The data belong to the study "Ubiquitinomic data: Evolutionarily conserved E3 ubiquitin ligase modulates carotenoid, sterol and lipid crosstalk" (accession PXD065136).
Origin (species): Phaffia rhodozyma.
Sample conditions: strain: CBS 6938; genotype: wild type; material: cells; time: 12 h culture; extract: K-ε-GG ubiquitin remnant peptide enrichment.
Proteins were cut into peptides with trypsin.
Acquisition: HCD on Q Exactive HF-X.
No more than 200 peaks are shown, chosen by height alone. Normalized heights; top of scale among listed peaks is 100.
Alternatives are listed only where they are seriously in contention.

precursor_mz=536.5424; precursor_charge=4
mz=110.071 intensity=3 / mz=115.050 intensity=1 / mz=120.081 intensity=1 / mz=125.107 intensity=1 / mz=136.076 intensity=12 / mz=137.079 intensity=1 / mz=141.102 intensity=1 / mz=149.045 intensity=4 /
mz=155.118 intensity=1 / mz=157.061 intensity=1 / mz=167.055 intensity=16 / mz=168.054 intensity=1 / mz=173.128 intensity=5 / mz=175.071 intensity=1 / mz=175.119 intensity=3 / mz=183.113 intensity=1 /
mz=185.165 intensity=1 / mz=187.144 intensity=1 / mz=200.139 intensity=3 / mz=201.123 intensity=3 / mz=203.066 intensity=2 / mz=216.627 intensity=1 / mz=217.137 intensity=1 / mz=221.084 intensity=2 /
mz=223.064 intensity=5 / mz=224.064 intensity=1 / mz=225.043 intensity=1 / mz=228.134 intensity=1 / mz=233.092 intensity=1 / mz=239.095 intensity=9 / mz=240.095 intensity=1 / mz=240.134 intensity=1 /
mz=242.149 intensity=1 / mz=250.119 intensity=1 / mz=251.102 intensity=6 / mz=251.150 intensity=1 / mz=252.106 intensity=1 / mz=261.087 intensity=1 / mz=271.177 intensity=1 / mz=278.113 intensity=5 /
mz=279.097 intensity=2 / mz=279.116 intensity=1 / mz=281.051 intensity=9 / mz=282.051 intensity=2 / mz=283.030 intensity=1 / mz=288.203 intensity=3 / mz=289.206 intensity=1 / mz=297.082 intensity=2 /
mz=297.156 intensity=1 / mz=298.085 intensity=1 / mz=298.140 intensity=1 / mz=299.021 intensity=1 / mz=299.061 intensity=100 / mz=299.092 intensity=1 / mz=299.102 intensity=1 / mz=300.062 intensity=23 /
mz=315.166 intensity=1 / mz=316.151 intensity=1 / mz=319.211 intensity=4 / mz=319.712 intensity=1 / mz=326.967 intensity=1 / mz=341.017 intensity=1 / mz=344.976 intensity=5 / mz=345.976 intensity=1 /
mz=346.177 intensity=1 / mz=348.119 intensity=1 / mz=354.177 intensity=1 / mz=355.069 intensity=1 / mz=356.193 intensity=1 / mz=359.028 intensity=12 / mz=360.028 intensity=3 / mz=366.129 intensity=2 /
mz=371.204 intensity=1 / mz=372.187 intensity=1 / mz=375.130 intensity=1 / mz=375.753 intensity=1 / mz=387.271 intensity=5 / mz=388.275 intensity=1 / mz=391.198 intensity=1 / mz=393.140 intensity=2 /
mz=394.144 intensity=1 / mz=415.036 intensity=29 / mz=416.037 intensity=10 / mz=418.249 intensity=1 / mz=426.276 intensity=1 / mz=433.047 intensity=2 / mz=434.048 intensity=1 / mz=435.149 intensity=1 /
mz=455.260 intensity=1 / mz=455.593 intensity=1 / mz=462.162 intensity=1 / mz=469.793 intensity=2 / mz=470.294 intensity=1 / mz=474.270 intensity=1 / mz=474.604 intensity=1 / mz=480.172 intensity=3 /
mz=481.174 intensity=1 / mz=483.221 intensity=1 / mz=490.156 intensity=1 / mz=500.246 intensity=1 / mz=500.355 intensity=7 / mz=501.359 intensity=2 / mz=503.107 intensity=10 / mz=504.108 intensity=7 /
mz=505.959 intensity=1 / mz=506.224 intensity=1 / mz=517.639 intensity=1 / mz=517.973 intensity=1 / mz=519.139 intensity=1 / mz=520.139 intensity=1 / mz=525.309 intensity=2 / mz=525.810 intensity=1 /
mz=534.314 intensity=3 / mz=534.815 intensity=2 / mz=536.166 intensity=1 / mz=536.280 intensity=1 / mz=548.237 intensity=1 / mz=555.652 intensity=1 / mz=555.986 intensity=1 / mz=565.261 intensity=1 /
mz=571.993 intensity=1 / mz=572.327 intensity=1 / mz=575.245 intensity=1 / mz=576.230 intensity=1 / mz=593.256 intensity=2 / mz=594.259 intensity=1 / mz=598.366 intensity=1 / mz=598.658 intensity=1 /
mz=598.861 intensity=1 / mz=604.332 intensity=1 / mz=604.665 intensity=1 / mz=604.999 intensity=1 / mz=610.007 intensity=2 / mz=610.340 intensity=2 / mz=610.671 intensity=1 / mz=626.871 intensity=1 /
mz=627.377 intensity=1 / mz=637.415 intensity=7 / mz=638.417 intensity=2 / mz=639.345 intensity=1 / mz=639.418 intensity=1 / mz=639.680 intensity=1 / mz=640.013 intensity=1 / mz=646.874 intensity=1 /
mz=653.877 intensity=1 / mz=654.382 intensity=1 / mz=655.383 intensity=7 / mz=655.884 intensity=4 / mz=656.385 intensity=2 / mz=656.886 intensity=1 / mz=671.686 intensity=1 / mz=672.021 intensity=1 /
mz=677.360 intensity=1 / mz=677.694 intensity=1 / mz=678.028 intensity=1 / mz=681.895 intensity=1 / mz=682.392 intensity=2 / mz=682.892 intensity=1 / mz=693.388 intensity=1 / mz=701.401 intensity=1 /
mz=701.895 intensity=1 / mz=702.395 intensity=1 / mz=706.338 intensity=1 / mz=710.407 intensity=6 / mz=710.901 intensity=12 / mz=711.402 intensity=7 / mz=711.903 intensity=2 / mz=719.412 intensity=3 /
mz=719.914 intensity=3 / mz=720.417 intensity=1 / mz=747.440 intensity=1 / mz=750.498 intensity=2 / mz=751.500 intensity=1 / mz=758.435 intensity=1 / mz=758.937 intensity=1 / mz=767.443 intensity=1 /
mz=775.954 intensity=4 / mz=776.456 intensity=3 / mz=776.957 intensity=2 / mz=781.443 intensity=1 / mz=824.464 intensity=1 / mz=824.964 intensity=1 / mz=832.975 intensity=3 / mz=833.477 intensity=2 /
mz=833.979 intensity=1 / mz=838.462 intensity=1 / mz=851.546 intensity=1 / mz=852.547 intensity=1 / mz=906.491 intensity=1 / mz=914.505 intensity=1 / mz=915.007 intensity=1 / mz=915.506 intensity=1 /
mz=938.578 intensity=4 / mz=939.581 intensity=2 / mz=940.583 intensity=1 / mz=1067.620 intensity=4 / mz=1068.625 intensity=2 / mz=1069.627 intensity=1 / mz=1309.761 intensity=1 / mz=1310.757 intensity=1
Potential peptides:
1. LSDYNIQK(+114.04)ESTLHLVLR 99%
PTMs: a diglycine remnant of ubiquitin on K8
Monoisotopic mass: 2142.1433 Da
Cleavages seen: 16 of 16
Cleavage: one end was not made by the enzyme
Residues whose order the peaks leave open: none
Annotated peaks: {"175.119": "y1", "288.203": "y2", "387.271": "y3", "500.355": "y4", "637.415": "y5", "319.211": "y5^2+", "750.498": "y6", "375.753": "y6^2+", "851.546": "y7", "426.276": "y7^2+", "938.578": "y8", "469.793": "y8^2+", "1067.620": "y9", "534.314": "y9^2+", "1309.761": "y10", "655.383": "y10^2+", "719.412": "y11^2+", "775.954": "y12^2+", "517.639": "y12^3+", "832.975": "y13^2+", "555.652": "y13^3+", "914.505": "y14^2+", "610.007": "y14^3+", "677.360": "y16^3+", "201.123": "b2", "316.151": "b3", "593.256": "b5", "706.338": "b6", "271.177": "y2-17", "525.309": "y9-18^2+", "646.874": "y10-17^2+", "710.407": "y11-18^2+", "710.901": "y11-17^2+", "767.443": "y12-17^2+", "824.464": "y13-17^2+", "183.113": "b2-18", "298.140": "b3-18", "575.245": "b5-18", "576.230": "b5-17", "173.128": "a2", "565.261": "a5", "348.119": "SDY-18 internal", "356.193": "NIQ internal", "366.129": "SDY internal", "391.198": "YNI internal", "393.140": "DYN internal", "480.172": "SDYN internal", "500.246": "QK(+114.04)E internal", "506.224": "DYNI internal", "110.071": "H immonium", "136.076": "Y immonium", "137.079": "Y immonium isotope", "289.206": "y2 isotope", "319.712": "y5^2+ isotope", "388.275": "y3 isotope", "394.144": "DYN internal isotope", "470.294": "y8^2+ isotope", "481.174": "SDYN internal isotope", "501.359": "y4 isotope", "517.973": "y12^3+ isotope", "525.810": "y9-18^2+ isotope", "534.815": "y9^2+ isotope", "555.986": "y13^3+ isotope", "594.259": "b5 isotope", "610.340": "y14^3+ isotope", "610.671": "y14^3+ 2nd isotope", "638.417": "y5 isotope", "639.418": "y5 2nd isotope", "655.884": "y10^2+ isotope", "656.385": "y10^2+ 2nd isotope", "656.886": "y10^2+ 3rd isotope", "677.694": "y16^3+ isotope", "678.028": "y16^3+ 2nd isotope", "711.402": "y11-17^2+ isotope", "711.903": "y11-17^2+ 2nd isotope", "719.914": "y11^2+ isotope", "720.417": "y11^2+ 2nd isotope", "751.500": "y6 isotope", "776.456": "y12^2+ isotope", "776.957": "y12^2+ 2nd isotope", "824.964": "y13-17^2+ isotope", "833.477": "y13^2+ isotope", "833.979": "y13^2+ 2nd isotope", "852.547": "y7 isotope", "915.007": "y14^2+ isotope", "915.506": "y14^2+ 2nd isotope", "939.581": "y8 isotope", "940.583": "y8 2nd isotope", "1068.625": "y9 isotope", "1069.627": "y9 2nd isotope", "1310.757": "y10 isotope"}